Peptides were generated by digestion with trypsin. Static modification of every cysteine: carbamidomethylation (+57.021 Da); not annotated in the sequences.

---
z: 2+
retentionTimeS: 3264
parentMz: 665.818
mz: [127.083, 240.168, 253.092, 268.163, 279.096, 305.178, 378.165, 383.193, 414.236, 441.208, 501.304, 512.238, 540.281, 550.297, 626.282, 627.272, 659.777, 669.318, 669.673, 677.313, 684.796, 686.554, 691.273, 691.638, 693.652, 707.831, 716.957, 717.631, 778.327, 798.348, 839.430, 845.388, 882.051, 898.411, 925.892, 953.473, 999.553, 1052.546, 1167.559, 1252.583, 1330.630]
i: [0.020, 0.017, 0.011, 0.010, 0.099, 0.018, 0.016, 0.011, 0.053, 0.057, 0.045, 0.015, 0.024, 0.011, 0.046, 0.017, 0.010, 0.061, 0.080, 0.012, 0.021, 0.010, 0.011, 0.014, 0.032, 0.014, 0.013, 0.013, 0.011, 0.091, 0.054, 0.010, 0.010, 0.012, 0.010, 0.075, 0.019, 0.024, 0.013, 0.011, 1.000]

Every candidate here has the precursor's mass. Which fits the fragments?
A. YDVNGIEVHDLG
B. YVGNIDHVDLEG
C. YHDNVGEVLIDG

A fits best.

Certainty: secure, 99%
Fragment matches: 279.096 -> b2, 378.165 -> b3, 441.208 -> y4, 540.281 -> y5, 669.318 -> y6, 839.430 -> y8, 953.473 -> y9, 1052.546 -> y10, 1167.559 -> y11, 1330.630 -> prec